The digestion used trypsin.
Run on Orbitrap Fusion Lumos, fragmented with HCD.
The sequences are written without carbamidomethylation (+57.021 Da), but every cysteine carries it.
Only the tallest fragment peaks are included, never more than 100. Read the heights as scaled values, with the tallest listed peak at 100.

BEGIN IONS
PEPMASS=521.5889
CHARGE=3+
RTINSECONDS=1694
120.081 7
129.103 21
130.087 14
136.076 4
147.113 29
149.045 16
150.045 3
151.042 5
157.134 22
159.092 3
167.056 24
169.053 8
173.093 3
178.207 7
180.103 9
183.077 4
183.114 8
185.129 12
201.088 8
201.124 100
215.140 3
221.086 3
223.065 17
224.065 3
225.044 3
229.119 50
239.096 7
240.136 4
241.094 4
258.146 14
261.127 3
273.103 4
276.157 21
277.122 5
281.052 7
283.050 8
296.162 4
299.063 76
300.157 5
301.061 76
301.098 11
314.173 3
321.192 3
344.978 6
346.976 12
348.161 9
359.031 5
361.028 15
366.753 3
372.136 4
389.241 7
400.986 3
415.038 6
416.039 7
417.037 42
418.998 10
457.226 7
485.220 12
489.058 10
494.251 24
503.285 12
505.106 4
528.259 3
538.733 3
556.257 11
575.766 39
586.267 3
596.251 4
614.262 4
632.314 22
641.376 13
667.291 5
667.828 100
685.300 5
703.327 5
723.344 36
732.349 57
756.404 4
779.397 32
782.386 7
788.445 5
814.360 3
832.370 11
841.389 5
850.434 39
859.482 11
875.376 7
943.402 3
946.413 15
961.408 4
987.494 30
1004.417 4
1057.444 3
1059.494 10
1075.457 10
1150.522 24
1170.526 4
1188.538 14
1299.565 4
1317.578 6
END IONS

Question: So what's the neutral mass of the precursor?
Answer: It comes to 1561.745 Da, via (m/z − 1.00728) × 3.

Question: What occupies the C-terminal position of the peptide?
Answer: Lysine, K.

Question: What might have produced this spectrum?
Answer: VEAIM[Dioxidation]HAFENLEK (high)

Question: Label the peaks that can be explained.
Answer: [(147.113, "y1"), (276.157, "y2"), (389.241, "y3"), (503.285, "y4"), (779.397, "y6"), (850.434, "y7"), (987.494, "y8"), (494.251, "y8^2"), (1150.522, "y9"), (575.766, "y9^2"), (667.828, "y11^2"), (732.349, "y12^2"), (229.119, "b2"), (300.157, "b3"), (129.103, "y1-H2O"), (130.087, "y1-NH3"), (258.146, "y2-H2O"), (723.344, "y12-H2O^2"), (348.161, "b6-H2O^2"), (201.124, "a2"), (157.134, "AI-CO internal"), (173.093, "EA-CO internal"), (183.077, "EA-H2O internal"), (185.129, "AI internal"), (201.088, "EA internal"), (273.103, "M[Dioxidation]H-CO internal"), (277.122, "IM[Dioxidation] internal"), (296.162, "EAI-H2O internal"), (301.098, "M[Dioxidation]H internal"), (314.173, "EAI internal"), (372.136, "M[Dioxidation]HA internal"), (485.220, "AIM[Dioxidation]H internal"), (120.081, "imm. F")]